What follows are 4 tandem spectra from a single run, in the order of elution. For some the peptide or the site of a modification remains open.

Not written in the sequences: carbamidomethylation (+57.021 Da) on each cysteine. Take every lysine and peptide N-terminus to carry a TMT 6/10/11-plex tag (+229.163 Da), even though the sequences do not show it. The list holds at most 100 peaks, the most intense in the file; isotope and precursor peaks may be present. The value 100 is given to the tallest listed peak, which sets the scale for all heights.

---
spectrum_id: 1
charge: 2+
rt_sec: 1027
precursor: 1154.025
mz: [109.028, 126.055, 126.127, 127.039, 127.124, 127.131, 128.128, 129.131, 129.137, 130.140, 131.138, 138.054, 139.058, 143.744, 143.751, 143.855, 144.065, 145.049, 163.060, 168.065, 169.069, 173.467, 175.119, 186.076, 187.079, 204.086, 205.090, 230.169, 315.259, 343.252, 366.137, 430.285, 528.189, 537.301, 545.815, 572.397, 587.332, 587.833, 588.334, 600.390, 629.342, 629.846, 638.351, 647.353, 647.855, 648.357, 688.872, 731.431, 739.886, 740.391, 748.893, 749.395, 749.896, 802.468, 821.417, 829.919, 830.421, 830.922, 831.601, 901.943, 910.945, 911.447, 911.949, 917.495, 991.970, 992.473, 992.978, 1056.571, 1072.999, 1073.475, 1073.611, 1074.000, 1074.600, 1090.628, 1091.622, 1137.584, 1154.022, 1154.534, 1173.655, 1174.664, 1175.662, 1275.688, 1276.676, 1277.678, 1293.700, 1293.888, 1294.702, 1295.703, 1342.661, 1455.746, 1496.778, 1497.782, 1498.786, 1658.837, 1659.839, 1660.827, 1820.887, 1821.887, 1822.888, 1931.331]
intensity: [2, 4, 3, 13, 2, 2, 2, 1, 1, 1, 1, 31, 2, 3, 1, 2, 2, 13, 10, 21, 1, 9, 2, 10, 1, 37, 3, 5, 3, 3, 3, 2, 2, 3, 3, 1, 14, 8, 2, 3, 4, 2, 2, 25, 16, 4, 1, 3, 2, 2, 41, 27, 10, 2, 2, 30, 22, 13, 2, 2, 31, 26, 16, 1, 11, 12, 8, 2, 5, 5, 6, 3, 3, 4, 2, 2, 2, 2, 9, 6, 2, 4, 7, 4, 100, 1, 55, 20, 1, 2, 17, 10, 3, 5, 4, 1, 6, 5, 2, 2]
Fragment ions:
| m/z | ion |
|---|---|
| 126.127 | tag reporter |
| 127.124 | tag reporter |
| 127.131 | tag reporter |
| 128.128 | tag reporter |
| 129.131 | tag reporter |
| 129.137 | tag reporter |
| 130.140 | tag reporter |
| 131.138 | tag reporter |
| 138.054 | HexNAc fragment oxonium |
| 139.058 | HexNAc fragment oxonium M+1 |
| 144.065 | HexNAc fragment oxonium |
| 168.065 | HexNAc-2H2O oxonium |
| 169.069 | HexNAc-2H2O oxonium M+1 |
| 175.119 | y1 |
| 186.076 | HexNAc-H2O oxonium |
| 187.079 | HexNAc-H2O oxonium M+1 |
| 204.086 | HexNAc oxonium |
| 205.090 | HexNAc oxonium M+1 |
| 230.169 | whole tag |
| 315.259 | a1 |
| 343.252 | b1 |
| 366.137 | HexHexNAc oxonium |
| 430.285 | b2 |
| 528.189 | Hex2HexNAc oxonium |
| 545.815 | Y0(2+) |
| 572.397 | a4 |
| 600.390 | b4 |
| 647.353 | Y1(2+) |
| 647.855 | Y1(2+) M+1 |
| 648.357 | Y1(2+) M+2 |
| 731.431 | b5 |
| 748.893 | Y2(2+) |
| 749.395 | Y2(2+) M+1 |
| 749.896 | Y2(2+) M+2 |
| 802.468 | b6 |
| 829.919 | Y3(2+) |
| 830.421 | Y3(2+) M+1 |
| 830.922 | Y3(2+) M+2 |
| 910.945 | Y4(2+) |
| 911.447 | Y4(2+) M+1 |
| 911.949 | Y4(2+) M+2 |
| 991.970 | Y5(2+) |
| 992.473 | Y5(2+) M+1 |
| 992.978 | Y5(2+) M+2 |
| 1090.628 | Y0 |
| 1091.622 | Y0 M+1 |
| 1154.022 | p(2+) |
| 1154.534 | p(2+) M+1 |
| 1293.700 | Y1 |
| 1294.702 | Y1 M+1 |
| 1295.703 | Y1 M+2 |
| 1496.778 | Y2 |
| 1497.782 | Y2 M+1 |
| 1498.786 | Y2 M+2 |
| 1658.837 | Y3 |
| 1659.839 | Y3 M+1 |
| 1820.887 | Y4 |
| 1821.887 | Y4 M+1 |
| 1822.888 | Y4 M+2 |
Rank 1: LSGLMAN[Glycan:HexNAc2Hex5]R
ID confidence: good

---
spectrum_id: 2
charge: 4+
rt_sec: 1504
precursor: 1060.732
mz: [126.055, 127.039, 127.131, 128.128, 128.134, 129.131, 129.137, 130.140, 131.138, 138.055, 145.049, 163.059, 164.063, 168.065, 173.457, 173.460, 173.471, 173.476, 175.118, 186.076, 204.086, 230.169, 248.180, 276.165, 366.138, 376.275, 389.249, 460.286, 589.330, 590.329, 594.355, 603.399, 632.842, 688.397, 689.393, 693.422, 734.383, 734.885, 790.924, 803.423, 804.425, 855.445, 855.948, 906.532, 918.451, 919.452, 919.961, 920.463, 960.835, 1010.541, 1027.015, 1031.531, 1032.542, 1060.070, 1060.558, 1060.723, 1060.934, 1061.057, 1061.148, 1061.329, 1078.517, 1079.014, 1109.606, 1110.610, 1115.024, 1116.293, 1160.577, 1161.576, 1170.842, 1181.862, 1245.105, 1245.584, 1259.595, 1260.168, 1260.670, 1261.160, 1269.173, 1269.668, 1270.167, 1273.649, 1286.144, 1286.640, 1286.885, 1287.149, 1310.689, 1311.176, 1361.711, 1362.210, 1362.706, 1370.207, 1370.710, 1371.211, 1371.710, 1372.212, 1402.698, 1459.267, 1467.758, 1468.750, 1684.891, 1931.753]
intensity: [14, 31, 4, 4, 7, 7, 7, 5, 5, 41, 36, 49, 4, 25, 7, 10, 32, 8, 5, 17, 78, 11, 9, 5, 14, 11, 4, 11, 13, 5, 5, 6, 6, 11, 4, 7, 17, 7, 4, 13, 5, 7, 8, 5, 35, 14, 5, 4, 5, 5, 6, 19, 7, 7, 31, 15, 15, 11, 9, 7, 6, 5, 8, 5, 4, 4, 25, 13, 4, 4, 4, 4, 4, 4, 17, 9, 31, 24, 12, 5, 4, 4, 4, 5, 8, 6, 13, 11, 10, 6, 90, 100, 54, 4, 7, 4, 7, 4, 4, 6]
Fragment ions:
| m/z | ion |
|---|---|
| 127.131 | tag reporter |
| 128.128 | tag reporter |
| 128.134 | tag reporter |
| 129.131 | tag reporter |
| 129.137 | tag reporter |
| 130.140 | tag reporter |
| 131.138 | tag reporter |
| 138.055 | HexNAc fragment oxonium |
| 168.065 | HexNAc-2H2O oxonium |
| 175.118 | y1 |
| 186.076 | HexNAc-H2O oxonium |
| 204.086 | HexNAc oxonium |
| 230.169 | whole tag |
| 276.165 | y2 |
| 366.138 | HexHexNAc oxonium |
| 389.249 | y3 |
| 460.286 | y4 |
| 589.330 | y5 |
| 590.329 | y5 M+1 |
| 594.355 | b3 |
| 632.842 | b9(2+) |
| 688.397 | y6 |
| 693.422 | b4 |
| 803.423 | y7 |
| 804.425 | y7 M+1 |
| 906.532 | b6 |
| 918.451 | y8 |
| 919.452 | y8 M+1 |
| 920.463 | y8 M+2 |
| 1031.531 | y9 |
| 1032.542 | y9 M+1 |
| 1160.577 | y10 |
| 1161.576 | y10 M+1 |
| 1269.173 | Y0(2+) |
| 1269.668 | Y0(2+) M+1 |
| 1270.167 | Y0(2+) M+2 |
| 1273.649 | y11 |
| 1370.710 | Y1(2+) |
| 1371.211 | Y1(2+) M+1 |
| 1371.710 | Y1(2+) M+2 |
| 1372.212 | Y1(2+) M+3 |
| 1402.698 | y12 |
Rank 1: HQVVN[Glycan:HexNAc2Hex8]VTQEIEIDDVEALTR
ID confidence: good

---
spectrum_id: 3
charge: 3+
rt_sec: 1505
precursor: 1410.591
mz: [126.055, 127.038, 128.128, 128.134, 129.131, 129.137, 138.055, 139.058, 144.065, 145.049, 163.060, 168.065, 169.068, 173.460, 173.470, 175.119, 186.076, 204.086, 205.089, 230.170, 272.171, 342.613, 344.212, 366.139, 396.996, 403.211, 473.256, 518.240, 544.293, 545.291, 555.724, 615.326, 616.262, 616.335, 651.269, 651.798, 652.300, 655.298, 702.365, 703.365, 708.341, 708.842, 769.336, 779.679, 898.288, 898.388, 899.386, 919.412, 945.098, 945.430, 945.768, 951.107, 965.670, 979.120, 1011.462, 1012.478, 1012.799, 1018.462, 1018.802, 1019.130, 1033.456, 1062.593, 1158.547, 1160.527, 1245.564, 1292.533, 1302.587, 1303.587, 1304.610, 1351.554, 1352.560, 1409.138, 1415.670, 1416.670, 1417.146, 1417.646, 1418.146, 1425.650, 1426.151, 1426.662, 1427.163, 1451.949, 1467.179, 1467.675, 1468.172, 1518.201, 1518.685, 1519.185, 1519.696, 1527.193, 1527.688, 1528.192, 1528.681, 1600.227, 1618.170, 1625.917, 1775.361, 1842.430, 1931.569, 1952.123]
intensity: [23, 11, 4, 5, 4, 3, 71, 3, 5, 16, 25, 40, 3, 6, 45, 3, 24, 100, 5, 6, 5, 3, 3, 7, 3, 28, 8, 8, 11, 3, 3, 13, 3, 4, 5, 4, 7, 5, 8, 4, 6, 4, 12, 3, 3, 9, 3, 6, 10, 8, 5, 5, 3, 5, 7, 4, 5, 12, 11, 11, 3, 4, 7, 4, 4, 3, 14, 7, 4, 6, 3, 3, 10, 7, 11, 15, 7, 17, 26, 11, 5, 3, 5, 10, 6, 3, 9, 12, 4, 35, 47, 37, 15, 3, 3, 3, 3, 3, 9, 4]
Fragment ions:
| m/z | ion |
|---|---|
| 128.128 | tag reporter |
| 128.134 | tag reporter |
| 129.131 | tag reporter |
| 129.137 | tag reporter |
| 138.055 | HexNAc fragment oxonium |
| 139.058 | HexNAc fragment oxonium M+1 |
| 144.065 | HexNAc fragment oxonium |
| 168.065 | HexNAc-2H2O oxonium |
| 169.068 | HexNAc-2H2O oxonium M+1 |
| 175.119 | y1 |
| 186.076 | HexNAc-H2O oxonium |
| 204.086 | HexNAc oxonium |
| 205.089 | HexNAc oxonium M+1 |
| 230.170 | whole tag |
| 272.171 | y2 |
| 344.212 | b1 |
| 366.139 | HexHexNAc oxonium |
| 403.211 | y3 |
| 473.256 | b2 |
| 518.240 | y4 |
| 544.293 | b3 |
| 545.291 | b3 M+1 |
| 615.326 | b4 |
| 651.798 | y11(2+) |
| 655.298 | y5 |
| 702.365 | b5 |
| 703.365 | b5 M+1 |
| 708.341 | y12(2+) |
| 708.842 | y12(2+) M+1 |
| 769.336 | y6 |
| 898.388 | y7 |
| 899.386 | y7 M+1 |
| 919.412 | b7 |
| 1011.462 | y8 |
| 1018.462 | Y1(3+) |
| 1018.802 | Y1(3+) M+1 |
| 1019.130 | Y1(3+) M+2 |
| 1033.456 | b8 |
| 1158.547 | y9 |
| 1245.564 | y10 |
| 1302.587 | y11 |
| 1303.587 | y11 M+1 |
| 1415.670 | y12 |
| 1416.670 | y12 M+1 |
| 1425.650 | Y0(2+) |
| 1426.151 | Y0(2+) M+1 |
| 1426.662 | Y0(2+) M+2 |
| 1427.163 | Y0(2+) M+3 |
| 1527.193 | Y1(2+) |
| 1527.688 | Y1(2+) M+1 |
| 1528.192 | Y1(2+) M+2 |
| 1528.681 | Y1(2+) M+3 |
Rank 1: NEAASGCNDTSVLGSFIENHDMPR carrying about 1378 Da of N-glycan of unsettled composition, taking the precursor as the M+1 isotope peak
ID confidence: good

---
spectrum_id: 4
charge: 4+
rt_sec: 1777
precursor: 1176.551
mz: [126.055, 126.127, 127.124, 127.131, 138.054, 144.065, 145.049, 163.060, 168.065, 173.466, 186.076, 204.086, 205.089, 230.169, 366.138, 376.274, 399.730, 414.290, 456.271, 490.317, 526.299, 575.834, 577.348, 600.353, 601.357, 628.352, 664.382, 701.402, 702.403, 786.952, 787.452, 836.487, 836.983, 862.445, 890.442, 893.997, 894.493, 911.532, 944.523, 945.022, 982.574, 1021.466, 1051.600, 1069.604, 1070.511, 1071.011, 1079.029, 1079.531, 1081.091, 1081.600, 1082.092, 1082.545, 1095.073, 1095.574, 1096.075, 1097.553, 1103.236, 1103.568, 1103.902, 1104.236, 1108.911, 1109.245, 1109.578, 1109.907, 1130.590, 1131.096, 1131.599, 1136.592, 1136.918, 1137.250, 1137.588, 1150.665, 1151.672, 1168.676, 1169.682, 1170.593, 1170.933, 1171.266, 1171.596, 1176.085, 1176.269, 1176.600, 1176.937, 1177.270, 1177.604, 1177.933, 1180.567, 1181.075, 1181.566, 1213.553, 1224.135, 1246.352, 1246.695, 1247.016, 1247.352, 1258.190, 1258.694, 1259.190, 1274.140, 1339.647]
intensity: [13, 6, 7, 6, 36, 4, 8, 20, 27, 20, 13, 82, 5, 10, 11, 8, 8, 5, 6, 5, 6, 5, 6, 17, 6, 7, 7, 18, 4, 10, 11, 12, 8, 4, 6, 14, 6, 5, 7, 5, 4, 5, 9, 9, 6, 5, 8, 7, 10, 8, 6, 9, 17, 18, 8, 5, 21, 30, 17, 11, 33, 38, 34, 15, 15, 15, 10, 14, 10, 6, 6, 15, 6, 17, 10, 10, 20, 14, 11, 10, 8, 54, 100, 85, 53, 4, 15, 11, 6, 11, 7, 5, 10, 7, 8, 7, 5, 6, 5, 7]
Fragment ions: no assignments
Rank 1: none found

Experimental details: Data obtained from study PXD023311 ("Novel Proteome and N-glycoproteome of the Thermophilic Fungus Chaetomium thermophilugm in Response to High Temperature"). Sample source (organism): Thermochaetoides thermophila. Sample details: strain: CGMCC 3.17990; material: mycelium; medium: CCM medium; time: 3 days growth; temperature: 30, 50 and 55 °C mixed in one TMT set; fraction: 7. The enzyme used for digestion was trypsin. The fragmentation method was HCD, and the measurements were made on Q Exactive Plus.